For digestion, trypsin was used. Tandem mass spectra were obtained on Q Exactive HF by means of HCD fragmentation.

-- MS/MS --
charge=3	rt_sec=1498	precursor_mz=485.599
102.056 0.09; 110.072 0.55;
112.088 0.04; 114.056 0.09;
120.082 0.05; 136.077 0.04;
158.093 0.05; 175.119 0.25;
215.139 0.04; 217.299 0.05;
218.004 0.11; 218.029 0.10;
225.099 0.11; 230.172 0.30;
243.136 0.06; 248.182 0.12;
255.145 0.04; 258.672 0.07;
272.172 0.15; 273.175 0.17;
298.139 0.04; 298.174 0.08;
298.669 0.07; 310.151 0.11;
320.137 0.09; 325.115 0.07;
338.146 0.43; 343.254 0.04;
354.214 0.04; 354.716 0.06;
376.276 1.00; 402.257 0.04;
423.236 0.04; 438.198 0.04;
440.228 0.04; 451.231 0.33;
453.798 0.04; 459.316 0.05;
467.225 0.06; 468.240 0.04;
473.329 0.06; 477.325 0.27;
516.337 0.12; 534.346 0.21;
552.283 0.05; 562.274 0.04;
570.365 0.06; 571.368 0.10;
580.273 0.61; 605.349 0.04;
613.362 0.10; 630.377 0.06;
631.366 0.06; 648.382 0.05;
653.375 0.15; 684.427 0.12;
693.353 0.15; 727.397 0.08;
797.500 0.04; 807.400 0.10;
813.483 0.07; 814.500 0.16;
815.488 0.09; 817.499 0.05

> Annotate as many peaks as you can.
- 376.276: y(1) +K[+229.1629]
- 477.325: y(2) +T
- 534.346: y(3) +G
- 114.056: b(1) +[+42.0106]-A
- 338.146: b(3) +SH
- 451.231: b(4) +L
- 580.273: b(5) +E
- 693.353: b(6) +L
- 807.400: b(7) +N
- 459.316: y(2)-H2O
- 516.337: y(3)-H2O
- 258.672: y(3)-H2O++
- 630.377: y(4)-H2O
- 631.366: y(4)-NH3
- 320.137: b(3)-H2O
- 310.151: a(3)
- 423.236: a(4)
- 552.283: a(5)
- 215.139: int. LE-CO
- 225.099: int. SH
- 243.136: int. LE
- 467.225: int. SHLE
- 102.056: immonium E
- 110.072: immonium H
- 230.172: cleaved tag

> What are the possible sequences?
[+42.0106]-ASHLELNNGTK[+229.1629] 0.99

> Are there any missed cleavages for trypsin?
Zero.

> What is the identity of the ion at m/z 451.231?
It is b(4) at m/z 451.231: the first 4 residues (ASHL), charge 1+.

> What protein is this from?
Aldo-keto reductase family 1 member B1 (Akr1b1, P07943), residues 2 to 12; it is shared, with other genes numbering 1.

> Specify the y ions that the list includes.
y1, y2 and y3.